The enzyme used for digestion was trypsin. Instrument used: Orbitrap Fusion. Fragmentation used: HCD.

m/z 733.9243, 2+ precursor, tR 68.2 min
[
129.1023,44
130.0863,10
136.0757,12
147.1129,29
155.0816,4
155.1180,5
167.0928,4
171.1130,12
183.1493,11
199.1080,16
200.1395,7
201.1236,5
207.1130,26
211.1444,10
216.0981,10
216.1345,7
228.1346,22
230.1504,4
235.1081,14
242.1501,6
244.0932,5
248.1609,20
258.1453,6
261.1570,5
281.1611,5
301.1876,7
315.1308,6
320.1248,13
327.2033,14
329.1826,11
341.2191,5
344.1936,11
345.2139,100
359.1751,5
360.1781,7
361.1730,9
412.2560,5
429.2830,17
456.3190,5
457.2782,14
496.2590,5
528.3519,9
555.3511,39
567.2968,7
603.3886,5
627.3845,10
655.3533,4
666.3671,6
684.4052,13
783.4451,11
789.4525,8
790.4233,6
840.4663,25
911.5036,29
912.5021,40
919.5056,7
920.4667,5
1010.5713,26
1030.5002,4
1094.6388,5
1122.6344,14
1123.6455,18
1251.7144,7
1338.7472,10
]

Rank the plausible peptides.
- KSGAIVAGPMPLPTK [0.99]

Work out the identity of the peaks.
129.1023,y1-H2O
130.0863,y1-NH3
147.1129,y1
155.0816,int GP
171.1130,int VA
183.1493,int PL-CO
199.1080,b2-NH3
211.1444,int PL
216.0981,int SGA
216.1345,b2
228.1346,int VAG
230.1504,y2-H2O
242.1501,int GAI
248.1609,y2
327.2033,y3-H2O
329.1826,int SGAI
341.2191,int GAIV
344.1936,b4
345.2139,y3
429.2830,a5
457.2782,b5
555.3511,y5
627.3845,b7
684.4052,b8
783.4451,y7
840.4663,y8
911.5036,y9
912.5021,b10
1010.5713,y10
1094.6388,a12
1122.6344,b12
1123.6455,b12 M+1
1251.7144,y13
1338.7472,y14